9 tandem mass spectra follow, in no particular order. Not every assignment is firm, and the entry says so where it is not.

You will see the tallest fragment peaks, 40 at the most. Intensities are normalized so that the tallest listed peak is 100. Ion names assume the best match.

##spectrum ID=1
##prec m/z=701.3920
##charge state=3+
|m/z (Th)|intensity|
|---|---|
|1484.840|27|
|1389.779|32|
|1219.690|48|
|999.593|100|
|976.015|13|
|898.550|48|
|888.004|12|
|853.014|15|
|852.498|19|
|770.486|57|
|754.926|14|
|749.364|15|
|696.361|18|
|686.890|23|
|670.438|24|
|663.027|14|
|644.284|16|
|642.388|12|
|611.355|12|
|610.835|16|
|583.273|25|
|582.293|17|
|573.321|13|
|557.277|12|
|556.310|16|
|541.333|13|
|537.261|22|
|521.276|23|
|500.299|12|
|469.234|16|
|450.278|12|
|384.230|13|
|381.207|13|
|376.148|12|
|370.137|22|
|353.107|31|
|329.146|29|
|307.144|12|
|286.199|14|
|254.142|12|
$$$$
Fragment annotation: no ion series assigned
First choice: unassigned
Observed mass: 2101.154 Da

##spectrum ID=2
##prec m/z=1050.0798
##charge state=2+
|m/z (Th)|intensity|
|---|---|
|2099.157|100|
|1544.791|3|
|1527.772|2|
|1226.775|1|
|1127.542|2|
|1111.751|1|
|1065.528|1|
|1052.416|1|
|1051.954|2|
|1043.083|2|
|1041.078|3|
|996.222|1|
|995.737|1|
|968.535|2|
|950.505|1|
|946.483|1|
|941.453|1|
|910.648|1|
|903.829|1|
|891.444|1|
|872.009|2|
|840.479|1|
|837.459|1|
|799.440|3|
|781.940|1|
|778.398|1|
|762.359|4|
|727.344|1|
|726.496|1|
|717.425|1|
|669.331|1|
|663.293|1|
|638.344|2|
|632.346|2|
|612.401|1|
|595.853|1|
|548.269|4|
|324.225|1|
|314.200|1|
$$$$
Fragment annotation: no ion series assigned
First choice: no peptide assigned
Observed mass: 2098.145 Da

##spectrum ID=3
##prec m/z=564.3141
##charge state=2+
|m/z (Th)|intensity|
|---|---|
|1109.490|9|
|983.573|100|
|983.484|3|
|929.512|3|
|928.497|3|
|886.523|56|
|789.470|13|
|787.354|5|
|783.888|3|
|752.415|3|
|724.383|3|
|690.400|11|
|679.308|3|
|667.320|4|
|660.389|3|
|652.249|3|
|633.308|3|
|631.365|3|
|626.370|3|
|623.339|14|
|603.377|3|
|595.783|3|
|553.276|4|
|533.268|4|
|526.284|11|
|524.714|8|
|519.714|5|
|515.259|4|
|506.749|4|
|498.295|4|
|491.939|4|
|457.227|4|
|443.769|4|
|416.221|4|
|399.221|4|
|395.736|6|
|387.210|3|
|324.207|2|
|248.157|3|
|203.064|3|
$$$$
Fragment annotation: no ion series assigned
First choice: no reliable match
Observed mass: 1126.614 Da

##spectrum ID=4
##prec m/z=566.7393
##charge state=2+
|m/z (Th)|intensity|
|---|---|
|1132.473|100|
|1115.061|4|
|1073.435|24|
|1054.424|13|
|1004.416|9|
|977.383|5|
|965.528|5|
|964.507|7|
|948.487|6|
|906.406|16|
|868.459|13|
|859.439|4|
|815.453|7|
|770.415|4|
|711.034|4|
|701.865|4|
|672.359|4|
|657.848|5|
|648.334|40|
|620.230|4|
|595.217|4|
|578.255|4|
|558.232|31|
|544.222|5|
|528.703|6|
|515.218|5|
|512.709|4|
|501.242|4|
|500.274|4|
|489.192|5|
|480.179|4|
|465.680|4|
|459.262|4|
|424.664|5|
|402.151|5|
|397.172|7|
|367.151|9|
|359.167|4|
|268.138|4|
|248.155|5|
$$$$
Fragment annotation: no ion series assigned
First choice: none found
Observed mass: 1131.464 Da

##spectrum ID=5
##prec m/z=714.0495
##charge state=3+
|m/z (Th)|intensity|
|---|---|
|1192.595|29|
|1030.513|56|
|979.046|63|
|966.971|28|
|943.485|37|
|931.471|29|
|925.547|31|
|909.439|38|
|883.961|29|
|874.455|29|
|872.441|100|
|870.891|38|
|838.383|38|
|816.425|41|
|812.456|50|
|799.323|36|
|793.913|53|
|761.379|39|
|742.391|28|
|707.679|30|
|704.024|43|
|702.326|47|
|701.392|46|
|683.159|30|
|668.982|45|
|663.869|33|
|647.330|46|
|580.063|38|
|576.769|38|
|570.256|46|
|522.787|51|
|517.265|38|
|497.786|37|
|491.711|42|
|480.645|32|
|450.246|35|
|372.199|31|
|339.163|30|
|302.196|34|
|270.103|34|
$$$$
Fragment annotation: no ion series assigned
First choice: unassigned
Observed mass: 2139.127 Da

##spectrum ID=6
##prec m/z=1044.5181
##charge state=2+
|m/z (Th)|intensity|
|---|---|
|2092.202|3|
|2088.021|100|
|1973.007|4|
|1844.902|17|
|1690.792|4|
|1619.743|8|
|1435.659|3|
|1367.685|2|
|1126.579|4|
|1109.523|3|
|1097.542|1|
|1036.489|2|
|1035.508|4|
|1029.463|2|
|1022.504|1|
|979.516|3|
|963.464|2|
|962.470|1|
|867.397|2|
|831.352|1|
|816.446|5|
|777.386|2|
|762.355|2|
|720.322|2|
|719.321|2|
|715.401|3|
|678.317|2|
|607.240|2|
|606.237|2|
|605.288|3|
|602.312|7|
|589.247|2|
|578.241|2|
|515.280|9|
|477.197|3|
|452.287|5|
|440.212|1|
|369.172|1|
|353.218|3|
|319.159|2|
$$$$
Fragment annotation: no ion series assigned
First choice: none found
Observed mass: 2087.022 Da

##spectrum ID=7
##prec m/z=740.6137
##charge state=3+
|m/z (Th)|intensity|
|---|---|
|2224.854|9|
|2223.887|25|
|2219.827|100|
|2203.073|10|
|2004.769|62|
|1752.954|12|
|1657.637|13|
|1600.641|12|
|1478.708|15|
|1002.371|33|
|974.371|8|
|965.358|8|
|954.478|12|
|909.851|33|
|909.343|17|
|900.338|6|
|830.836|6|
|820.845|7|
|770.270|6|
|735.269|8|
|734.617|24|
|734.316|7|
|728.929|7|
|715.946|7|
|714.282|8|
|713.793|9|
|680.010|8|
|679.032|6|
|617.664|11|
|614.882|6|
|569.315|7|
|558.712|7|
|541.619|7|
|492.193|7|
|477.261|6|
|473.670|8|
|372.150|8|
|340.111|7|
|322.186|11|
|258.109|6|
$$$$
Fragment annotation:
322.186 y2
473.670 y7++
713.793 y11++
1600.641 y13
1657.637 y14
909.343 y15++
1002.371 y17++
900.338 y15-H2O++
965.358 y16-NH3++
734.617 prec-H2O+++
2219.827 prec
909.851 y15++ isotope
First choice: SEGEC[Carbamidomethyl]GSSHLETDM[Oxidation]C[Carbamidomethyl]SDFR
P(correct): 0.90
Mods: carbamidomethylation on C5, oxidation on M14 and carbamidomethylation on C15
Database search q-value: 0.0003
Observed mass: 2218.819 Da
Order taken from the database: S1-E2, G3-E4, H9-T12, D13-D17, F18-R19

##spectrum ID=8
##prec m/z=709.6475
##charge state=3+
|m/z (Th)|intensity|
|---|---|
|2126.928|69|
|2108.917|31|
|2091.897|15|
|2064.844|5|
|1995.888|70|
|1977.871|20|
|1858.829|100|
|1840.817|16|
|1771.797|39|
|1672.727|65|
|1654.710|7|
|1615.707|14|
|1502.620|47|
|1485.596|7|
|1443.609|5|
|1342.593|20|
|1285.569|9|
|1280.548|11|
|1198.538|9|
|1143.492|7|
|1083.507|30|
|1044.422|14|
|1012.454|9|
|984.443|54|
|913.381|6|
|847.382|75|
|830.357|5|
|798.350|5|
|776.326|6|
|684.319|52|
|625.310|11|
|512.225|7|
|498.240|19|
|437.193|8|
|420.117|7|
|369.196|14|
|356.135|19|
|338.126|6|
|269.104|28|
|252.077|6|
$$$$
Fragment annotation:
369.196 y3
498.240 y4
684.319 y5
847.382 y6
984.443 y7
1083.507 y8
1198.538 y9
1285.569 y10
1342.593 y11
1502.620 y12
1615.707 y13
1672.727 y14
1771.797 y15
1858.829 y16
1995.888 y17
269.104 b2
356.135 b3
512.225 b5
625.310 b6
1044.422 b10
1143.492 b11
1280.548 b12
1443.609 b13
830.357 y6-NH3
1485.596 y12-NH3
1654.710 y14-H2O
1840.817 y16-H2O
1977.871 y17-H2O
338.126 b3-H2O
437.193 b4-H2O
2126.928 prec
420.117 C[Carbamidomethyl]GSD internal
First choice: MHSVGIC[Carbamidomethyl]GSDVHYWEHGR
P(correct): 0.99
Mods: carbamidomethylation on C7
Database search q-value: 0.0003
Observed mass: 2125.921 Da
Order taken from the database: H16-R18

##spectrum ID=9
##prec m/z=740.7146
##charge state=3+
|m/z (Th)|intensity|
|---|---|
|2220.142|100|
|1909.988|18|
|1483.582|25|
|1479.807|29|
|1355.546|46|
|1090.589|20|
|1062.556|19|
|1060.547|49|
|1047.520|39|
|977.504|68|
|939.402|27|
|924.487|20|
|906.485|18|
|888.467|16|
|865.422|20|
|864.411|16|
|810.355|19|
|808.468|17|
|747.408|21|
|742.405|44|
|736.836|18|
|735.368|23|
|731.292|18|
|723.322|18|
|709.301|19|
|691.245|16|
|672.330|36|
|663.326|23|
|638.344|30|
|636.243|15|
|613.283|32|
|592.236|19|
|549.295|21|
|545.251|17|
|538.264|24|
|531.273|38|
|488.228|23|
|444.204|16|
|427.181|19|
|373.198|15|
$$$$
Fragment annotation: no ion series assigned
First choice: unidentified
Observed mass: 2219.122 Da

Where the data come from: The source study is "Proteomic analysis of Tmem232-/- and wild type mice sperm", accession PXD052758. Species of origin: Mus musculus. The study asks how loss of the transmembrane protein TMEM232 causes immotile, malformed sperm and male infertility in mice. Sperm from caudal epididymides of three Tmem232 knockout and three wild-type adult mice were compared by TMT-labelled quantitative proteomics. The proteins underwent trypsin digestion. The instrument was timsTOF Pro. Peaks come from MaxQuant's processed lists, in which most multiply charged fragments are given as 1+.